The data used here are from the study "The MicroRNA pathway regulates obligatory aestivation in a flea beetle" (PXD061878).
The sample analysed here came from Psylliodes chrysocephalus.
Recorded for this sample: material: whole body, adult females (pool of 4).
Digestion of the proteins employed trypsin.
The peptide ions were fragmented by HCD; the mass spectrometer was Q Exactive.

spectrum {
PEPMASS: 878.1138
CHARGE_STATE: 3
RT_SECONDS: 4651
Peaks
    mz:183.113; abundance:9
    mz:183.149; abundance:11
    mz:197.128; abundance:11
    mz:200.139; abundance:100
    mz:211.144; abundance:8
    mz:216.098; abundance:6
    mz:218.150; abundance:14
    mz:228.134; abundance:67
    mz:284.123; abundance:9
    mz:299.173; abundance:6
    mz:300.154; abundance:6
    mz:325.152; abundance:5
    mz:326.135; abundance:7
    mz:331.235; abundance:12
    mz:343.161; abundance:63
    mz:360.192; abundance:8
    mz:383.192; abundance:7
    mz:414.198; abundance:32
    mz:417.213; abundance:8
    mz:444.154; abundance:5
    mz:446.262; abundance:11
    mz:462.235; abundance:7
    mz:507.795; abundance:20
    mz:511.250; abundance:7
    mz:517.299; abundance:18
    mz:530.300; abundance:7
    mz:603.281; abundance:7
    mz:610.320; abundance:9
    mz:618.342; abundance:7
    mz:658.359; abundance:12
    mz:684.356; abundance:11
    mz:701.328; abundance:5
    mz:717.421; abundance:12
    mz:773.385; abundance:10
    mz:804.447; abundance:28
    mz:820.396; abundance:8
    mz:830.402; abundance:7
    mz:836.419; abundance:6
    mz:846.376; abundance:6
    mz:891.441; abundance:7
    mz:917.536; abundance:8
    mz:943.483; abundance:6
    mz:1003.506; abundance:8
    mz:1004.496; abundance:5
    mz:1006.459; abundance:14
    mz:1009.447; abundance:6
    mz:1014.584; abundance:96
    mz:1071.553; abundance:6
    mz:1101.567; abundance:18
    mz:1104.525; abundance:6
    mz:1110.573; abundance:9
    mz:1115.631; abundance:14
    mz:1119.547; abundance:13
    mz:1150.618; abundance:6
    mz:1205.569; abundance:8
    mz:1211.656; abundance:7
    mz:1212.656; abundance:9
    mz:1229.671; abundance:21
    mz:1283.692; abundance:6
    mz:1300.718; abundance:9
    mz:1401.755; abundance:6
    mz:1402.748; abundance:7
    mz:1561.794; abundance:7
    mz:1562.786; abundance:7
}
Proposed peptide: NIDAPVYGLQC[Carbamidomethyl]TANTPLSSIADLAK (very high, 99%)
Mods: carbamidomethylation on C11
Calculated mass: 2631.3214 Da
Error: -0.7 ppm
Explained intensity: 85%
Cleavages seen: 21 of 24
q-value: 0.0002
Protein match: Fatty acid synthase (PSYICH_LOCUS15116, A0A9P0DBQ1)
Organism: Psylliodes chrysocephalus
Precursor neutral mass: 2631.320 Da
Fragment matches: PL-CO internal = 183.149; PV internal = 197.128; a2 = 200.139; PL internal = 211.144; NT internal = 216.098; y2 = 218.150; b2 = 228.134; DAP internal = 284.123; GLQ internal = 299.173; IDA internal = 300.154; b3-H2O = 325.152; b3-NH3 = 326.135; y3 = 331.235; b3 = 343.161; PVY internal = 360.192; DAPV internal = 383.192; b4 = 414.198; PVYG internal = 417.213; y4 = 446.262; YGLQ internal = 462.235; y10++ = 507.795; b5 = 511.250; y5 = 517.299; PVYGL internal = 530.300; b6 = 610.320; PVYGLQ internal = 658.359; y7 = 717.421; b7 = 773.385; y8 = 804.447; b8 = 830.402; y16-H2O++ = 836.419; y9 = 917.536; b9 = 943.483; y19-NH3++ = 1003.506; y10 = 1014.584; b10 = 1071.553; y21-NH3++ = 1101.567; y11 = 1115.631; y12-H2O = 1211.656; y12-NH3 = 1212.656; y12 = 1229.671; y13-NH3 = 1283.692; y13 = 1300.718; y14 = 1401.755; y14 isotope = 1402.748; y15 = 1561.794; y15 isotope = 1562.786